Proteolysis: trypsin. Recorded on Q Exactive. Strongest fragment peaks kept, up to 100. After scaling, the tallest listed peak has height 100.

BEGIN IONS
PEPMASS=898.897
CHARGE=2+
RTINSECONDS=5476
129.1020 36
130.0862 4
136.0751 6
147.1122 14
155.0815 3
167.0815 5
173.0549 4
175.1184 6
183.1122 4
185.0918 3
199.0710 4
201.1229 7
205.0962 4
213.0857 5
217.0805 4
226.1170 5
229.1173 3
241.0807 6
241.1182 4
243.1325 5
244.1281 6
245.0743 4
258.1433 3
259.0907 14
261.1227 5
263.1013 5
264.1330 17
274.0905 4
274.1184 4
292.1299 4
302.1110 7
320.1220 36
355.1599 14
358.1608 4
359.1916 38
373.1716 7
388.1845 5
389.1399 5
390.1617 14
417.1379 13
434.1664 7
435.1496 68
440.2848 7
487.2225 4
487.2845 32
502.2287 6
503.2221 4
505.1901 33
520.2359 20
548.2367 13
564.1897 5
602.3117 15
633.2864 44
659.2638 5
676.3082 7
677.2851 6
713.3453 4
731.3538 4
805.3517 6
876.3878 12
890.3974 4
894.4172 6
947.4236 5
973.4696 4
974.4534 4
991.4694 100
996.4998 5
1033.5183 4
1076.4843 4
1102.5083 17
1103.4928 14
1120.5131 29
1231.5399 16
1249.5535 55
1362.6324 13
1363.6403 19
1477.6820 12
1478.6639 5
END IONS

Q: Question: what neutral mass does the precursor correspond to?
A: 1795.779 Da, from (m/z − 1.00728) × 2.

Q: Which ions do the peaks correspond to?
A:
129.1020 → y1-H2O
130.0862 → y1-NH3
136.0751 → imm(Y)
147.1122 → y1
173.0549 → b2
185.0918 → internal PD-CO
201.1229 → internal N[+0.9840]I-CO
205.0962 → internal GF
213.0857 → internal PD
217.0805 → internal ED-CO
229.1173 → internal N[+0.9840]I
241.0807 → internal EE-H2O
243.1325 → internal IE
244.1281 → y2-H2O
245.0743 → internal ED
259.0907 → internal EE
261.1227 → internal PY
263.1013 → internal FN[+0.9840]
292.1299 → a3
302.1110 → b3-H2O
320.1220 → b3
355.1599 → internal EDK-H2O
358.1608 → internal N[+0.9840]IE
359.1916 → y3
373.1716 → internal EDK
390.1617 → internal EPY
417.1379 → b4-H2O
435.1496 → b4
487.2845 → y4
505.1901 → internal PYED
520.2359 → a5
548.2367 → b5
602.3117 → y5
633.2864 → internal PYEDK
659.2638 → b6-H2O
713.3453 → y6-H2O
731.3538 → y6
894.4172 → y7
991.4694 → y8
1102.5083 → y9-H2O
1103.4928 → y9-NH3
1120.5131 → y9
1231.5399 → y10-H2O
1249.5535 → y10
1362.6324 → y11
1363.6403 → y11 isotope

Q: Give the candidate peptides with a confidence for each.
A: DGFN[+0.9840]IEEPYEDKPDK
Reliability: confident, 99%